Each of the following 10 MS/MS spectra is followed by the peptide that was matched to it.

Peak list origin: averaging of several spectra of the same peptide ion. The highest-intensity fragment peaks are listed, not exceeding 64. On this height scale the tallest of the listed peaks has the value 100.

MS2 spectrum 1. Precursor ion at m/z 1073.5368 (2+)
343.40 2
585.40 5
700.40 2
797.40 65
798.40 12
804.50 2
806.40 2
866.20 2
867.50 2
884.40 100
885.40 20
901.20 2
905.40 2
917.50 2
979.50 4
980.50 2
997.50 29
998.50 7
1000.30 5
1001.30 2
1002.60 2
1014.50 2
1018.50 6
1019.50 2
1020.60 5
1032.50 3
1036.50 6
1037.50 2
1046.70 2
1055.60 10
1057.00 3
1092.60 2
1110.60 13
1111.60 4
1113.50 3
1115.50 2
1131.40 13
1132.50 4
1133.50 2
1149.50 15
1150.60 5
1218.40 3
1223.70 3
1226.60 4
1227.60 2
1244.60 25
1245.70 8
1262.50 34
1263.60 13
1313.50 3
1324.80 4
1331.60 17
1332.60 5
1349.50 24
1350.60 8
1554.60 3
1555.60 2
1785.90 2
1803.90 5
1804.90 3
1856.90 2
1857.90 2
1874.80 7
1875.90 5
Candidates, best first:
* ETDFVTETLILSPDNQAPR (prob. 99%)
PTMs: none; Matched intensity: 84%; Taxon: Schizosaccharomyces pombe
Identified fragments: {"585.40": "y5+", "700.40": "y6+", "797.40": "y7+", "798.40": "y7+ 13C", "867.50": "y8-NH3+", "884.40": "y8+", "885.40": "y8+ 13C", "905.40": "b8-H2O+", "979.50": "y9-H2O+", "997.50": "y9+", "998.50": "y9+ 13C", "1018.50": "b9-H2O+", "1036.50": "b9+", "1037.50": "b9+ 13C", "1092.60": "y10-H2O+", "1110.60": "y10+", "1111.60": "y10+ 13C", "1149.50": "b10+", "1150.60": "b10+ 13C", "1223.70": "y11+", "1244.60": "b11-H2O+", "1245.70": "b11-H2O+ 13C", "1262.50": "b11+", "1263.60": "b11+ 13C", "1324.80": "y12+", "1331.60": "b12-H2O+", "1332.60": "b12-H2O+ 13C", "1349.50": "b12+", "1350.60": "b12+ 13C", "1785.90": "b16-H2O+", "1803.90": "b16+", "1804.90": "b16+ 13C", "1856.90": "b17-H2O+", "1874.80": "b17+", "1875.90": "b17+ 13C"}

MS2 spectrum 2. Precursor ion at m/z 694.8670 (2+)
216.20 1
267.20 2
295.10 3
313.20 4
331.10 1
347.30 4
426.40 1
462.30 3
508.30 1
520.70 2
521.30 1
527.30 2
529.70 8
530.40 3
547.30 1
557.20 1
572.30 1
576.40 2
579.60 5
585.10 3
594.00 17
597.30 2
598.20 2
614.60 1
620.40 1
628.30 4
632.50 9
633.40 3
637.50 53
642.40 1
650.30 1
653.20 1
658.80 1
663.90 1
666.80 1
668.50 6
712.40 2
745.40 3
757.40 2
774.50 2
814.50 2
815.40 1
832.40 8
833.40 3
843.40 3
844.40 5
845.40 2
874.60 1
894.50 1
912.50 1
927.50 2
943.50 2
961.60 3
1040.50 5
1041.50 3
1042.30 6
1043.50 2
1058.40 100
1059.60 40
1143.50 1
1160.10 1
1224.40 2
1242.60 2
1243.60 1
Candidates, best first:
* DSKPESLGIDTVK (prob. 99%)
PTMs: none; Matched intensity: 74%; Taxon: Schizosaccharomyces pombe
Identified fragments: {"313.20": "b3-H2O+", "347.30": "y3+", "462.30": "y4+", "529.70": "y10++", "594.00": "y11++", "632.50": "y6+", "633.40": "y6+ 13C", "637.50": "y12++", "745.40": "y7+", "832.40": "y8+", "833.40": "y8+ 13C", "927.50": "b9+", "943.50": "y9-H2O+", "961.60": "y9+", "1040.50": "y10-H2O+", "1058.40": "y10+", "1059.60": "y10+ 13C", "1242.60": "b12+", "1243.60": "b12+ 13C"}

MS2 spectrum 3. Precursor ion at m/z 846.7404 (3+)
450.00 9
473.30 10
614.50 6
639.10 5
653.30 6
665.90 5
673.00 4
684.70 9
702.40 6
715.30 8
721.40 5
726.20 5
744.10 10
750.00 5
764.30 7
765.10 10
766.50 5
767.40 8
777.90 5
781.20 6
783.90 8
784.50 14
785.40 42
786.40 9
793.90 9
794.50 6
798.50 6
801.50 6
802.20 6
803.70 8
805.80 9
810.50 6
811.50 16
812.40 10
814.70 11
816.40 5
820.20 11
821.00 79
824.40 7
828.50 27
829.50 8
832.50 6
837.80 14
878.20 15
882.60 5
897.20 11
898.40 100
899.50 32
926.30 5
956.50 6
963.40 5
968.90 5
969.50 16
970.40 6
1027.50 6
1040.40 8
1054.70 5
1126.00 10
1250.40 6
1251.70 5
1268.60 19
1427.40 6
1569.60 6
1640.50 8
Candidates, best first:
* ENEQLGLISGEGAEAAAPVNDPNSR (prob. 99%)
PTMs: none; Matched intensity: 52%; Taxon: Schizosaccharomyces pombe
Identified fragments: {"450.00": "y8++", "473.30": "y4+", "653.30": "b6-H2O+", "684.70": "y14++", "702.40": "y6+", "766.50": "b7-H2O+", "767.40": "b7-NH3+", "777.90": "y16++", "784.50": "b7+", "785.40": "b16++", "801.50": "y7+", "821.00": "b17++", "878.20": "y18++", "898.40": "y8+", "899.50": "y8+ 13C", "956.50": "a9+", "969.50": "y9+", "970.40": "y9+ 13C", "1040.40": "y10+", "1569.60": "b16+"}

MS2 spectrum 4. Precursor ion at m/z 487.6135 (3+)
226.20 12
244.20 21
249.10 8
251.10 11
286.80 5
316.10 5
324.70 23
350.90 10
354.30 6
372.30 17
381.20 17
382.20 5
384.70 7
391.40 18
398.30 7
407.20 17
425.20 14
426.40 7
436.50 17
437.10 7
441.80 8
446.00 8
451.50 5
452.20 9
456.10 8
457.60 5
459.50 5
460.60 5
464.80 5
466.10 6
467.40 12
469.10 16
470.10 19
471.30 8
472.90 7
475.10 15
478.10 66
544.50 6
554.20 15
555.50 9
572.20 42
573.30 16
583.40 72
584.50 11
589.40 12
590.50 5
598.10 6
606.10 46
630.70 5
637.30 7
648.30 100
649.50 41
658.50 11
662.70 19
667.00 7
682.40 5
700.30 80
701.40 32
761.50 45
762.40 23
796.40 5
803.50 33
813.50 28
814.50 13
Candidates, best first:
* HLSSFQIYLKPK (prob. 99%)
PTMs: none; Matched intensity: 53%; Taxon: Schizosaccharomyces pombe
Identified fragments: {"226.20": "y2-H2O+", "244.20": "y2+", "251.10": "b2+", "286.80": "b5++", "324.70": "y5++", "350.90": "b6++", "354.30": "y3-H2O+", "372.30": "y3+", "381.20": "y6++", "407.20": "b7++ or b4-H2O+", "425.20": "b4+", "572.20": "b5+", "573.30": "b5+ 13C", "606.10": "y10++", "648.30": "y5+", "662.70": "y11++", "700.30": "b6+", "701.40": "b6+ 13C", "761.50": "y6+", "762.40": "y6+ 13C", "796.40": "b7-NH3+", "813.50": "b7+", "814.50": "b7+ 13C"}

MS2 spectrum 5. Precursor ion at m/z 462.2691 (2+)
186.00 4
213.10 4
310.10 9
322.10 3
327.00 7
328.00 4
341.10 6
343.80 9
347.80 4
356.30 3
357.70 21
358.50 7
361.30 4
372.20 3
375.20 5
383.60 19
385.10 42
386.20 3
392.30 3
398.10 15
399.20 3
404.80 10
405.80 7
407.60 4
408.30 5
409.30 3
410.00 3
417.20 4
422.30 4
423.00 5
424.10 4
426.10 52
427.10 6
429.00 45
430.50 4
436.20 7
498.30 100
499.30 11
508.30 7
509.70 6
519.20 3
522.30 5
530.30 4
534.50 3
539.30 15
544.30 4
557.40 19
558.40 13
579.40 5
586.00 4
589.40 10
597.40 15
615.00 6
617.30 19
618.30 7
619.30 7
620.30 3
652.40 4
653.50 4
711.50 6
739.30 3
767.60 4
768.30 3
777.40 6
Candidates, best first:
* DPNVLPIR (prob. 99%)
PTMs: none; Matched intensity: 48%; Taxon: Schizosaccharomyces pombe
Identified fragments: {"213.10": "b2+", "310.10": "b3-NH3+", "327.00": "b3+", "385.10": "y3+", "386.20": "y3+ 13C", "398.10": "a4+", "404.80": "y7++", "426.10": "b4+", "427.10": "b4+ 13C", "498.30": "y4+", "499.30": "y4+ 13C", "539.30": "b5+", "597.40": "y5+", "619.30": "b6-NH3+", "620.30": "b6-NH3+ 13C", "711.50": "y6+"}

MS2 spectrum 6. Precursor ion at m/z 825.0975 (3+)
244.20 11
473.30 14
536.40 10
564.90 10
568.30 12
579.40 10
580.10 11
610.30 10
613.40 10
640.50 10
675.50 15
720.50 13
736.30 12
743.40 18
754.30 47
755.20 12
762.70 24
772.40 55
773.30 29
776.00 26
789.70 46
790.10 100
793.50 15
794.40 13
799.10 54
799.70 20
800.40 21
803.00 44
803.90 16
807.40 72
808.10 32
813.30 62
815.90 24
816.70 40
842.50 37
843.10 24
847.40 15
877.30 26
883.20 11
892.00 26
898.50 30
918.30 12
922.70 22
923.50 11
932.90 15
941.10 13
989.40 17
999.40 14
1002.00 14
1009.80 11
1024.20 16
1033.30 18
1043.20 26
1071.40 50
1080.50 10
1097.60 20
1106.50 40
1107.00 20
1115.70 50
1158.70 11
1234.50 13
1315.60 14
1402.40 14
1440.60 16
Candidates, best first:
* GGISSTTSVSPAAQASPVLSTTTQPK (prob. 90%)
PTMs: none; Matched intensity: 26%; Taxon: Schizosaccharomyces pombe
Identified fragments: {"244.20": "y2+", "473.30": "y4+", "536.40": "y10++", "799.10": "y16++", "799.70": "b18++", "842.50": "y17++", "847.40": "b19-H2O++", "877.30": "b10+", "892.00": "y18++", "1071.40": "y10+", "1080.50": "y22++", "1106.50": "b24-H2O++", "1115.70": "b24++", "1158.70": "y11+", "1315.60": "b15+", "1402.40": "b16+"}

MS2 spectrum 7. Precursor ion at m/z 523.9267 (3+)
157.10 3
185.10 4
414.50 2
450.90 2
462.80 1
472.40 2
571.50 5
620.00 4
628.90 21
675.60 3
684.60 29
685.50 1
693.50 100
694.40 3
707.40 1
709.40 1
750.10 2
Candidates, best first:
* ALEDTPHVNGPTYR (prob. 90%)
PTMs: none; Matched intensity: 89%; Taxon: Schizosaccharomyces pombe
Identified fragments: {"185.10": "b2+", "571.50": "y10++", "620.00": "y11-H2O++", "628.90": "y11++", "684.60": "y12-H2O++", "693.50": "y12++"}

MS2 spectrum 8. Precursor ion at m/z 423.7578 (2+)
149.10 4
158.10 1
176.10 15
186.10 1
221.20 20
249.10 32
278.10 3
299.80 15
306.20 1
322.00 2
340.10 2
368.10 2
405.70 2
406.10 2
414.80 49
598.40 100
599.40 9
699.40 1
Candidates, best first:
* FTPLIQK (prob. 85%)
PTMs: none; Matched intensity: 86%; Taxon: Schizosaccharomyces pombe
Identified fragments: {"221.20": "a2+", "249.10": "b2+", "299.80": "y5++", "414.80": "prec-H2O++", "598.40": "y5+", "599.40": "y5+ 13C"}

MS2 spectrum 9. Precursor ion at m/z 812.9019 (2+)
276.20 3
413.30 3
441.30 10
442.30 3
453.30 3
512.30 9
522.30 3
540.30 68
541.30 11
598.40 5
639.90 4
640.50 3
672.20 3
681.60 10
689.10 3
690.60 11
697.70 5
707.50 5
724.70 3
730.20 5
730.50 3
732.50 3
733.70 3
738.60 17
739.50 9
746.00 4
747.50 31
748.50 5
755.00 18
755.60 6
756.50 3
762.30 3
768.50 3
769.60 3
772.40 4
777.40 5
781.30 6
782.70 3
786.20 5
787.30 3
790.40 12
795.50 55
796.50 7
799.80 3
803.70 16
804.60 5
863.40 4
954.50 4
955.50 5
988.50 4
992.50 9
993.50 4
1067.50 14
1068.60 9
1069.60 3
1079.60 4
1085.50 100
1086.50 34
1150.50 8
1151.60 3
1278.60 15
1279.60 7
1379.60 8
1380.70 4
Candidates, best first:
* GVHFVPPEESAQTNI (prob. 99%)
PTMs: none; Matched intensity: 62%; Taxon: Schizosaccharomyces pombe
Identified fragments: {"276.20": "b3-H2O+", "413.30": "a4+", "441.30": "b4+", "442.30": "b4+ 13C", "512.30": "a5+", "522.30": "b5-H2O+", "540.30": "b5+", "541.30": "b5+ 13C", "690.60": "b13++", "747.50": "b14++", "762.30": "y7+", "803.70": "prec-H2O++", "863.40": "b8+", "988.50": "y9+", "992.50": "b9+", "993.50": "b9+ 13C", "1067.50": "y10-H2O+", "1068.60": "y10-H2O+ 13C", "1079.60": "b10+", "1085.50": "y10+", "1086.50": "y10+ 13C", "1150.50": "b11+", "1151.60": "b11+ 13C", "1278.60": "b12+", "1279.60": "b12+ 13C", "1379.60": "b13+", "1380.70": "b13+ 13C"}

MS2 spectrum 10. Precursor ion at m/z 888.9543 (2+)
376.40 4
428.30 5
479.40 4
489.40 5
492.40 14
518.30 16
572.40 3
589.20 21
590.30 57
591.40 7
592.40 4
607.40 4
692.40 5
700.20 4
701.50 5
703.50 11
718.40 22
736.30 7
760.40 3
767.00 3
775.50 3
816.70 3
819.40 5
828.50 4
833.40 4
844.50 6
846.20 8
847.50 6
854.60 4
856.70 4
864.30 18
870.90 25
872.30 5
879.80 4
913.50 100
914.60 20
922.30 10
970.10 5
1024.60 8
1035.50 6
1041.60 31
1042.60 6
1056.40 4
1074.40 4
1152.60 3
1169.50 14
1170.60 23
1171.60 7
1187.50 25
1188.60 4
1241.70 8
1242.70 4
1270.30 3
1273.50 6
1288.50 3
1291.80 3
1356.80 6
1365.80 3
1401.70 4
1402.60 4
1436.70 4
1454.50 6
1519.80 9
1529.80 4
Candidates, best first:
* EQYDAEQPLITLQTK (prob. 99%)
PTMs: none; Matched intensity: 70%; Taxon: Schizosaccharomyces pombe
Identified fragments: {"489.40": "y4+", "518.30": "b4-H2O+", "572.40": "y5-H2O+", "589.20": "b5-H2O+", "590.30": "y5+", "591.40": "y5+ 13C", "703.50": "y6+", "736.30": "b6+", "760.40": "y13++", "846.20": "b7-H2O+", "864.30": "b7+", "913.50": "y8+", "914.60": "y8+ 13C", "1024.60": "y9-NH3+", "1041.60": "y9+", "1042.60": "y9+ 13C", "1056.40": "b9-H2O+", "1074.40": "b9+", "1152.60": "y10-H2O+", "1169.50": "b10-H2O+", "1170.60": "y10+", "1171.60": "y10+ 13C", "1187.50": "b10+", "1188.60": "b10+ 13C", "1241.70": "y11+", "1242.70": "y11+ 13C", "1288.50": "b11+", "1356.80": "y12+", "1401.70": "b12+", "1402.60": "b12+ 13C", "1519.80": "y13+", "1529.80": "b13+"}

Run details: Organism: Schizosaccharomyces pombe. Tandem mass spectra were obtained by CID. Fragment m/z values are accurate only to about 0.5.